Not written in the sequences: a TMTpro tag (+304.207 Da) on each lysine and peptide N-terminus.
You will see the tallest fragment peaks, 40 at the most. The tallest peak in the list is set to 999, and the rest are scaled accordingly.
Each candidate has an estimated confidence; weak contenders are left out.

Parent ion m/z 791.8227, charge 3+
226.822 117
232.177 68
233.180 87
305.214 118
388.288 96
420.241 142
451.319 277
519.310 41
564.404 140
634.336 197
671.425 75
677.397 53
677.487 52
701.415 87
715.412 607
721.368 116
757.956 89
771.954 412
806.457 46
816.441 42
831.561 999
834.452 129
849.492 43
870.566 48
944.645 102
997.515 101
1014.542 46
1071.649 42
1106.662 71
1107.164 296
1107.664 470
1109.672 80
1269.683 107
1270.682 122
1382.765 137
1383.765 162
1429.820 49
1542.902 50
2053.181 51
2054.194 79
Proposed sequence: DVDSIYKIPGLLK
Confidence in the match: 0.99
PTMs: only the fixed ones; Molecular formula: C92[13C]21H188N18[15N]6O29; Calculated mass: 2372.4501 Da; Explained intensity: 61%; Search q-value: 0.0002; Residues whose order the peaks leave open: P9-G10
Fragment ions:
451.319,y(1) +K
564.404,y(2) +L
677.487,y(3) +L
831.561,y(5) +PG
944.645,y(6) +I
870.566,y(10)++
420.241,b(1) +D
519.310,b(2) +V
634.336,b(3) +D
721.368,b(4) +S
834.452,b(5) +I
997.515,b(6) +Y
1429.820,b(7) +K
715.412,b(7)++
1542.902,b(8) +I
771.954,b(8)++
816.441,b(5)-H2O
806.457,a(5)
305.214,whole tag

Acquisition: enzyme=trypsin. What were the spectra measured on? Orbitrap Fusion Lumos.